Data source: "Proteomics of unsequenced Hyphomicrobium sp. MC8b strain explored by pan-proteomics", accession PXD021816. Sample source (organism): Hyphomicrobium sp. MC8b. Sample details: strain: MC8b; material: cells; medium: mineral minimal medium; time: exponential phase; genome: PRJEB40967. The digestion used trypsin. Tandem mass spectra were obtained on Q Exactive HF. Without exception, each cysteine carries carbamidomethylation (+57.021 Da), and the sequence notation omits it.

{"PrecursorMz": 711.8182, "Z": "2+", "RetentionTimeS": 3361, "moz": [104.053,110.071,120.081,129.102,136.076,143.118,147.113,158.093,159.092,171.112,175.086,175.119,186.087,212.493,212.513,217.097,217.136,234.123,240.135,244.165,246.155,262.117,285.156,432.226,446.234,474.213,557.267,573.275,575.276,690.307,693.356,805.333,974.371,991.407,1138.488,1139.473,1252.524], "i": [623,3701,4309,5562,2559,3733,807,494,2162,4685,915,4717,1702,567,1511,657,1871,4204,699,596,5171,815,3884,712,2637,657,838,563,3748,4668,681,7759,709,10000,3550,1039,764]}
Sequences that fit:
1. VANFWDDEAEAR 0.99
Intensity explained: 76%
Precursor neutral mass: 1421.622 Da
Termini: one end was not made by the enzyme
Order taken from the database: V1-A2, A9-E10
Annotated peaks: 120.081 [imm. F]; 143.118 [a2]; 158.093 [y1-NH3]; 159.092 [imm. W]; 171.112 [b2]; 175.119 [y1]; 186.087 [internal AN]; 234.123 [internal NF-CO]; 246.155 [y2]; 262.117 [internal NF]; 285.156 [b3]; 432.226 [b4]; 446.234 [y4]; 557.267 [y5-H2O]; 575.276 [y5]; 690.307 [y6]; 805.333 [y7]; 974.371 [y8-NH3]; 991.407 [y8]; 1138.488 [y9]; 1252.524 [y10]